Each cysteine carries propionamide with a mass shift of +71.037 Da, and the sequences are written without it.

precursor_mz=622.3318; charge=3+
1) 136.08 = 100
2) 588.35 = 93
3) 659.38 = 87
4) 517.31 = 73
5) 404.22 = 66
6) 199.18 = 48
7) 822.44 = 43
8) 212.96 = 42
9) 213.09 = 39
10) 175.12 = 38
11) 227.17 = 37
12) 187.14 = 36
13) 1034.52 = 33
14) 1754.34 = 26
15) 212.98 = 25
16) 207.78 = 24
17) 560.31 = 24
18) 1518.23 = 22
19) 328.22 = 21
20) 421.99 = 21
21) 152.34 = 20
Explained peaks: y1 +R 175.12, y3 +TQ 404.22, y4 +I 517.31, y5 +A 588.35, y6 +A 659.38, y7 +Y 822.44, y9 +PD 1034.52, b2 +LL 227.17, b3 +T 328.22, a2 199.18, int. PD 213.09, Y immonium 136.08
Sequence: LLTIEFNPDYAAITQR
Certainty: very strong
Close rivals: none found
Mods: none
Chemical formula: C85H133N21O26
Calculated monoisotopic mass: 1863.9731 Da
Mass error: +0.3 ppm
Explained intensity: 74%
Bond coverage: 9 of 15
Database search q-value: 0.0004
Protein: Catechol O-methyltransferase (COMT, A7MBI7)

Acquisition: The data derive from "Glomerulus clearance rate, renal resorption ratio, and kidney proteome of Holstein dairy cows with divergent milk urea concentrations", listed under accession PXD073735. Sample origin: Bos taurus. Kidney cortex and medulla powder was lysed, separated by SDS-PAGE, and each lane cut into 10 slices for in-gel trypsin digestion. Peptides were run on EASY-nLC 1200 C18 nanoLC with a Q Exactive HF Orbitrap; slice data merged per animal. The sample: strain: German Holstein; material: kidney cortex and medulla; medium: total mixed ration, 15% crude protein. The digestion used trypsin. Spectra from Q Exactive HF.